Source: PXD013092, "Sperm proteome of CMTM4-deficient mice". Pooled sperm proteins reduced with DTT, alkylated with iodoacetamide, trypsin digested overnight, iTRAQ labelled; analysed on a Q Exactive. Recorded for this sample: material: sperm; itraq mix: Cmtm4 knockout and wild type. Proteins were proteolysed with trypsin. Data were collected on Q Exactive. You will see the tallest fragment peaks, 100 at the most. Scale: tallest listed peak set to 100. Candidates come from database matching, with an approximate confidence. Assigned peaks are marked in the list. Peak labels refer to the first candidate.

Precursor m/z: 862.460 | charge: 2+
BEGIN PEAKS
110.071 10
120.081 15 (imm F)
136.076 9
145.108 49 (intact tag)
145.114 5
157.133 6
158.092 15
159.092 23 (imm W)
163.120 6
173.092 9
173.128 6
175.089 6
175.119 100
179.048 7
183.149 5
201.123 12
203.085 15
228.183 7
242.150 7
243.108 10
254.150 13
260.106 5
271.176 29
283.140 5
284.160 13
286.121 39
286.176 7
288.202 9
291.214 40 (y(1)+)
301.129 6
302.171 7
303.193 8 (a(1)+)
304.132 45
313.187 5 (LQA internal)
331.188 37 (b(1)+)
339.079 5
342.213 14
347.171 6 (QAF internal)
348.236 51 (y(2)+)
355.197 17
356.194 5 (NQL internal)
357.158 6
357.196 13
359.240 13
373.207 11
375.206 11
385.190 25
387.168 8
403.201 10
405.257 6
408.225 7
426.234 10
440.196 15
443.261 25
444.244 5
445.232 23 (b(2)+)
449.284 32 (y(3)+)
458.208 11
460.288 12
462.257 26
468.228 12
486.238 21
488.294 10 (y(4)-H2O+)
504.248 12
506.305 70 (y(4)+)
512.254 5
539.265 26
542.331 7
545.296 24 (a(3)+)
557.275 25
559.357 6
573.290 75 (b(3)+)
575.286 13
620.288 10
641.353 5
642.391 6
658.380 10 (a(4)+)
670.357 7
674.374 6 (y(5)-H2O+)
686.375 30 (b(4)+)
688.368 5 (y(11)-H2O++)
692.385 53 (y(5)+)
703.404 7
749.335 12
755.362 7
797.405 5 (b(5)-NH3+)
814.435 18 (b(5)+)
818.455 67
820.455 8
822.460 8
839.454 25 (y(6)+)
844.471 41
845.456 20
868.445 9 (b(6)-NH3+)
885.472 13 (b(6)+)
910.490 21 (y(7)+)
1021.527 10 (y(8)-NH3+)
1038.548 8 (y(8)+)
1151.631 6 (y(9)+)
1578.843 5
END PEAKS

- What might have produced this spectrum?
  [+144.1021]-WNQLQAFWGTGK[+144.1021]
Certainty: 99%

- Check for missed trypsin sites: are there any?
  No.

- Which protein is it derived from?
  Nuclear pore complex protein Nup54 (Nup54, Q8BTS4), residues 144 to 155.

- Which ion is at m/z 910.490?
  m/z 910.490 corresponds to y(7)+, i.e. the last 7 residues (AFWGTGK), charge 1+.

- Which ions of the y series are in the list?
  y1, y2, y3, y4, y5, y6, y7, y8 and y9.